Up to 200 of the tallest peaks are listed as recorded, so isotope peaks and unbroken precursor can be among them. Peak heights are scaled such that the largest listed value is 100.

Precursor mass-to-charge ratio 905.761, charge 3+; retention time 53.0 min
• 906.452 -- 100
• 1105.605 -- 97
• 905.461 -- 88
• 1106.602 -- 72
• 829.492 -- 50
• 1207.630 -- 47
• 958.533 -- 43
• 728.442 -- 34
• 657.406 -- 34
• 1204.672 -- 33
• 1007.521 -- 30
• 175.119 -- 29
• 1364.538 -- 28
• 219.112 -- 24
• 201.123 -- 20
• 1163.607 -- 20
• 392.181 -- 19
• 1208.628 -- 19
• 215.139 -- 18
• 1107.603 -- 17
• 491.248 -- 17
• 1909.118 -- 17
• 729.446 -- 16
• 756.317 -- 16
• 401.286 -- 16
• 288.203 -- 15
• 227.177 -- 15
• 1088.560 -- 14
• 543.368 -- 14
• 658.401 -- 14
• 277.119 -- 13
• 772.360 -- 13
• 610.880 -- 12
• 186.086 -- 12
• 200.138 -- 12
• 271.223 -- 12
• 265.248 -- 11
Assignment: FALADAGDGMDDANFVFETANAAILR [fairly confident]
Formula: C119H179N31O40S
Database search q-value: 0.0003
Measured neutral mass: 2714.261 Da
Order not shown by the fragments: F1-A2, L3-N14
Marked peaks:
y1 175.119
y2 288.203
y3 401.286
y5 543.368
y6 657.406
y7 728.442
y8 829.492
y9 958.533
y10 1105.605
y11 1204.672
b2 219.112
b14 1364.538
y10-NH3 1088.560
int AN 186.086
int IL 227.177
int FE 277.119
y7 iso1 729.446
y10 iso1 1106.602
y10 iso2 1107.603

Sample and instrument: Organism: Nicotiana benthamiana. Proteins were proteolysed with trypsin. Note that the data were acquired on Q Exactive with HCD fragmentation.